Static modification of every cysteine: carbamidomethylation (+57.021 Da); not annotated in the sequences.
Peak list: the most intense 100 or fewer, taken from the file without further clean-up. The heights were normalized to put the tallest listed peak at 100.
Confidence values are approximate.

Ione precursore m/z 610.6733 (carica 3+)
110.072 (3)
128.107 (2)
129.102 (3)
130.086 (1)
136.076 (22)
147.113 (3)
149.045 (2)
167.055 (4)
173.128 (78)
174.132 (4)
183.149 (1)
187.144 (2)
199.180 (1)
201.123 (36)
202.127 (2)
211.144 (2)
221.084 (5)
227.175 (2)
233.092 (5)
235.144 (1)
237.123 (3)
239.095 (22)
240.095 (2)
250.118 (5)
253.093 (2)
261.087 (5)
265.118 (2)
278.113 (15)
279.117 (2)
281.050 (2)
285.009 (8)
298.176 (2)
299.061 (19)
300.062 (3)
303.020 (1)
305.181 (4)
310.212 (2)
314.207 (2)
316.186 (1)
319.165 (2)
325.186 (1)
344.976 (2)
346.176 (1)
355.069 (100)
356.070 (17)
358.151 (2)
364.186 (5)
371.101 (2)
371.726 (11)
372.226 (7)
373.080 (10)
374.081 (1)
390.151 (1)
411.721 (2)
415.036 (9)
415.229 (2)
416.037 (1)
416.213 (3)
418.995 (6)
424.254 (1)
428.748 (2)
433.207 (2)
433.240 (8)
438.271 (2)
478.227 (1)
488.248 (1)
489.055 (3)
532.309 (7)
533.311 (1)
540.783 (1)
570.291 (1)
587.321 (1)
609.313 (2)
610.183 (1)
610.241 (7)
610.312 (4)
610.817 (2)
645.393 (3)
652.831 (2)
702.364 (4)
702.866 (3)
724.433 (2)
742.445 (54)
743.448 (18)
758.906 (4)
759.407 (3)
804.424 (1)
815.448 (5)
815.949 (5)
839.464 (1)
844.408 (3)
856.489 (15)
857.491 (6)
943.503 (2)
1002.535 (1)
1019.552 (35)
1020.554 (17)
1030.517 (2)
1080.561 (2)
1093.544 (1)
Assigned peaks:
147.113  y(1) +K
943.503  y(9)
1080.561  y(10) +H
540.783  y(10)++
652.831  y(12)++ +SH
702.364  y(13)++ +V
758.906  y(14)++ +L
815.448  y(15)++ +I
201.123  b(2) +TV
314.207  b(3) +I
129.102  y(1)-H2O
130.086  y(1)-NH3
173.128  a(2)
110.072  H immonium
174.132  a(2) 13C
202.127  b(2) 13C
702.866  y(13)++ 13C
759.407  y(14)++ 13C
815.949  y(15)++ 13C
Match: TVILVSHHVQLCAPGAK
Estimated confidence: near certain, 99%
Competing matches: none in contention
PTMs: only the fixed ones | Calculated monoisotopic mass: 1828.9982 Da | Precursor mass error: -0.1 ppm | Matched intensity: 23% | Backbone bonds with an ion: 7 of 16 | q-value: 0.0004 | Taxon: Phaffia rhodozyma | Observed mass: 1828.998 Da | Residues the ladder does not order: T1-V2, S6-H7, V9-A16
Likely co-fragmented peptide: TVYNPLVQGTK (2+, m/z 610.34): y(3) 305.181, b(3) 364.186, y(4) 433.240, b(4) 478.227, y(5) 532.309, y(6) 645.393, y(7) 742.445, y(8) 856.489, y(9) 1019.552

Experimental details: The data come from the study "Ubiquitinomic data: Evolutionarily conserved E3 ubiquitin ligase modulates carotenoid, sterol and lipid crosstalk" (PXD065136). The sample under study is from Phaffia rhodozyma. Sample details: strain: CBS 6938; material: cells; time: 12 h culture; extract: K-ε-GG ubiquitin remnant peptide enrichment. Proteolysis: trypsin. The spectra come from Q Exactive HF-X, and fragmentation was by HCD.